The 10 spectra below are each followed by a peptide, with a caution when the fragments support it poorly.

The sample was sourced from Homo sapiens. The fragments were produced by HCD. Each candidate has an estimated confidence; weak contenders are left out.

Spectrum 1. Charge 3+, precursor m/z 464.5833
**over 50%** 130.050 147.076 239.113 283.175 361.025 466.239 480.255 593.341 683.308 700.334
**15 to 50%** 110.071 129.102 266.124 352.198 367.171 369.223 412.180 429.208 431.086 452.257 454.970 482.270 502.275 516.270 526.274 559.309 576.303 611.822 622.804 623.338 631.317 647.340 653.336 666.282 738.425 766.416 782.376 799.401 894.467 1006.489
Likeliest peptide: ITHQIVDRPGQQ
Confidence: very strong
What each peak is: 110.07 imm H, 130.05 y1-NH3, 147.08 y1, 239.11 int(TH), 266.12 int(HQ), 352.20 b3, 367.17 int(THQ), 412.18 y4-NH3, 429.21 y4, 480.26 b4, 482.27 b8++, 559.31 b10++, 593.34 b5, 623.34 b11++, 631.32 y11-NH3++, 683.31 y6-NH3, 700.33 y6, 782.38 y7-NH3, 799.40 y7, 894.47 y8-H2O

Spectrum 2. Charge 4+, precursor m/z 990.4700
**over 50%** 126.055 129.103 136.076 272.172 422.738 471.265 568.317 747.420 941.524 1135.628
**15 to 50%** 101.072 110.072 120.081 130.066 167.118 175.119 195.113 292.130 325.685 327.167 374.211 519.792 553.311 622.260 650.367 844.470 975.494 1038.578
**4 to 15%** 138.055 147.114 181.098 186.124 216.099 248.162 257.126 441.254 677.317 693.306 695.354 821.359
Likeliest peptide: (carb)-MSQQFAQPPGATNMIGYM(ox)GQTAYQYPPPPPPPPPSR
Confidence: very weak
Also possible: (carb)-MSQQFAQPPGATNM(ox)IGYMGQTAYQYPPPPPPPPPSR, very weak; (carb)-M(ox)SQQFAQPPGATNMIGYMGQTAYQYPPPPPPPPPSR, very weak
What each peak is, taking the likeliest candidate: 101.07 imm Q, 120.08 imm F, 136.08 imm Y, 167.12 int(PP-CO), 175.12 y1, 195.11 int(PP), 216.10 int(SQ), 257.13 int(QQ), 292.13 int(YQ), 325.69 y6++, 327.17 int(PGAT), 374.21 y7++, 422.74 y8++, 471.27 y9++, 519.79 y10++, 553.31 y5, 568.32 y11++, 650.37 y6, 747.42 y7, 844.47 y8, 941.52 y9, 1038.58 y10, 1135.63 y11

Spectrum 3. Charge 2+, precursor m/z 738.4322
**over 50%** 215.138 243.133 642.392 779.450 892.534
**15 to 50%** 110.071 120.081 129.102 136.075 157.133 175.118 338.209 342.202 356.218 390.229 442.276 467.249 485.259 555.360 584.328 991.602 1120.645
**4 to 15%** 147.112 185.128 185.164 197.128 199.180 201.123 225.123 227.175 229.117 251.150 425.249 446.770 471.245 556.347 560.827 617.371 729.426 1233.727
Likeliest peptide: EILEVLHSLPAVR
Confidence: very strong
What each peak is: 110.07 imm H, 175.12 y1, 199.18 int(IL-CO), 201.12 int(SL), 215.14 a2, 225.12 b2-H2O, 227.18 int(IL), 229.12 int(EV), 243.13 b2, 251.15 int(LH), 338.21 b3-H2O, 342.20 int(LEV), 356.22 b3, 390.23 y7++, 425.25 y4-NH3, 442.28 y4, 446.77 y8++, 467.25 b4-H2O, 485.26 b4, 555.36 y5, 560.83 y10++, 584.33 b5, 617.37 y11++, 642.39 y6, 729.43 parent-H2O++, 779.45 y7, 892.53 y8, 991.60 y9, 1120.65 y10, 1233.73 y11

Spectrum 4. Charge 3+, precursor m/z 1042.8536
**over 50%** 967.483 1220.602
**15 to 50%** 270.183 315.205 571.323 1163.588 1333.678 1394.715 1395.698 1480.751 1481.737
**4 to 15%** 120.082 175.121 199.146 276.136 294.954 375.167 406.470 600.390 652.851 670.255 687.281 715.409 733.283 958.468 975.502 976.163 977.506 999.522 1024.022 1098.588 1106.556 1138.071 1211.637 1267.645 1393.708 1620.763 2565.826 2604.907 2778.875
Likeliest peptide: (ac)-IQKGVFEVKSTNGDTFLGGEDFDQALLR
Confidence: strong
What each peak is: 120.08 imm F, 175.12 y1, 315.21 int(VKS), 571.32 b10-NH3++, 600.39 y5, 715.41 b6, 977.51 y8, 1106.56 y9, 1163.59 y10, 1220.60 y11, 1333.68 y12, 1480.75 y13

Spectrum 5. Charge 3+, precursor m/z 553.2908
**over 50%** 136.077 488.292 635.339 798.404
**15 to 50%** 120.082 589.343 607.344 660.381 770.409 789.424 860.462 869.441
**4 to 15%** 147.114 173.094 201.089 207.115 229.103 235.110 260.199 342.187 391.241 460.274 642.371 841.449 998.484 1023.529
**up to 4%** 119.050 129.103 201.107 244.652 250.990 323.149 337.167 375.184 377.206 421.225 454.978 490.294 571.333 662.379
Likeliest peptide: RMSLFYAEATPMLK
Confidence: very strong
What each peak is: 120.08 imm F, 129.10 y1-H2O, 136.08 imm Y, 147.11 y1, 173.09 int(AT), 201.09 int(AE), 201.11 int(PM-CO), 207.12 int(YA-CO), 229.10 int(PM), 235.11 int(YA), 244.65 y4++, 260.20 y2, 342.19 int(PML), 375.18 b3, 391.24 y3, 488.29 y4, 571.33 y5-H2O, 589.34 y5, 607.34 a5, 635.34 b5, 642.37 y6-H2O, 660.38 y6, 770.41 a6, 789.42 y7, 798.40 b6, 841.45 a7, 860.46 y8, 869.44 b7, 998.48 b8, 1023.53 y9

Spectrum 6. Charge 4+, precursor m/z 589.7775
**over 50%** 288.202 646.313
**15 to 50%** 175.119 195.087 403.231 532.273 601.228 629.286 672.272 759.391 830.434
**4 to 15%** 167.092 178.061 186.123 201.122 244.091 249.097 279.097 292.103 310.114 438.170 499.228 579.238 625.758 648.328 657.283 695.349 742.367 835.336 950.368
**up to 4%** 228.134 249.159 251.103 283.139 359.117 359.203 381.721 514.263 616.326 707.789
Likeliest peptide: GHDQYAYDGKDYIALNEDLR
Confidence: strong
What each peak is: 167.09 a2, 175.12 y1, 186.12 int(GK), 195.09 b2, 228.13 int(LN), 244.09 int(DQ), 251.10 int(YD-CO), 279.10 int(YD), 288.20 y2, 292.10 b3-H2O, 310.11 b3, 359.12 int(NED), 403.23 y3, 438.17 b4, 514.26 y4-H2O, 532.27 y4, 625.76 b11++, 629.29 y5-NH3, 646.31 y5, 672.27 b6, 695.35 y12-NH3++, 742.37 y6-NH3, 759.39 y6, 830.43 y7, 835.34 b7, 950.37 b8

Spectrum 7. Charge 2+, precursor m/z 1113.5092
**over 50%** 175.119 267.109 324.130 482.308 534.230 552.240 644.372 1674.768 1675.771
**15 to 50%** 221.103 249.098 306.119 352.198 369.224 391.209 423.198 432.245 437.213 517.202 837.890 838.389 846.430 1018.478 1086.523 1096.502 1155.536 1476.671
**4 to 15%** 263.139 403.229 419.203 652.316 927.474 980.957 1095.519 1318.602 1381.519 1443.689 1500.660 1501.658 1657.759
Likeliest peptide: EHGIDPTGTYHGDSDLQLDR
Confidence: very strong
What each peak is: 175.12 y1, 249.10 b2-H2O, 267.11 b2, 306.12 b3-H2O, 324.13 b3, 403.23 y3, 419.20 b4-H2O, 423.20 int(HGID), 437.21 b4, 534.23 b5-H2O, 552.24 b5, 644.37 y5, 837.89 y15++, 838.39 y15++ isotope, 846.43 y7, 1018.48 y9, 1155.54 y10, 1318.60 y11, 1476.67 y13, 1674.77 y15, 1675.77 y15 isotope

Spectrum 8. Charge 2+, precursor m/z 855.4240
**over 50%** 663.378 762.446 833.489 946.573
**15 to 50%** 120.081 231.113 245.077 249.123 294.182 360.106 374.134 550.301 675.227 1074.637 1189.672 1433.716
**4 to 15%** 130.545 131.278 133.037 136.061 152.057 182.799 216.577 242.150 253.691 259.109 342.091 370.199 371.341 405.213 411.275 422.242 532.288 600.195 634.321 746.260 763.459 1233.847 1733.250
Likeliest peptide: EFN(deam)EDGALAVLQQFK
Confidence: very strong
What each peak is: 120.08 imm F, 242.15 int(LQ), 245.08 int(N(deam)E), 249.12 a2, 259.11 b2-H2O, 294.18 y2, 342.09 int(N(deam)ED-H2O), 360.11 int(N(deam)ED), 374.13 b3-H2O, 405.21 y3-NH3, 422.24 y3, 532.29 y4-H2O, 550.30 y4, 663.38 y5, 675.23 b6-H2O, 746.26 b7-H2O, 762.45 y6, 833.49 y7, 946.57 y8, 1074.64 y10, 1189.67 y11, 1433.72 y13

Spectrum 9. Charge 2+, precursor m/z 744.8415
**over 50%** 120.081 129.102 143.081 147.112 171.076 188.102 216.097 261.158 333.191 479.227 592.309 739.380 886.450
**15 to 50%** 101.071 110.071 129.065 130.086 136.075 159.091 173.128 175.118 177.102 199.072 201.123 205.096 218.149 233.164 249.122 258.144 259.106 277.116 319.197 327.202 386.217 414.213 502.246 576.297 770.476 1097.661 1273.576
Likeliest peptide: NTN(deam)GSQFFIC(cam)TAK
Confidence: strong
What each peak is: 101.07 imm Q, 120.08 imm F, 129.10 y1-H2O, 130.09 y1-NH3, 147.11 y1, 188.10 a2, 199.07 b2-NH3, 201.12 y2-NH3, 216.10 b2, 218.15 y2, 233.16 int(FI-CO), 261.16 int(FI), 319.20 y3, 479.23 y4, 592.31 y5, 739.38 y6, 886.45 y7, 1273.58 y11

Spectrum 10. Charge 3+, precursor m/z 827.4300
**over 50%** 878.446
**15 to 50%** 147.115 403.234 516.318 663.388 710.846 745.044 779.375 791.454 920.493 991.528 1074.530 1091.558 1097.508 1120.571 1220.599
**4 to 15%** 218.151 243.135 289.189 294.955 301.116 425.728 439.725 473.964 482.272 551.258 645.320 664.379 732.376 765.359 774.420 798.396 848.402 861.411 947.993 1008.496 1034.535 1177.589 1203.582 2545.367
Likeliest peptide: VRLGEHNIEVLEGNEQFINAAK
Confidence: strong
What each peak is: 147.12 y1, 218.15 y2, 243.14 int(IE), 289.19 y3, 301.12 int(EGN), 403.23 y4, 516.32 y5, 663.39 y6, 774.42 y7-NH3, 791.45 y7, 920.49 y8, 1034.54 y9, 1074.53 y10-NH3, 1091.56 y10, 1203.58 y11-NH3, 1220.60 y11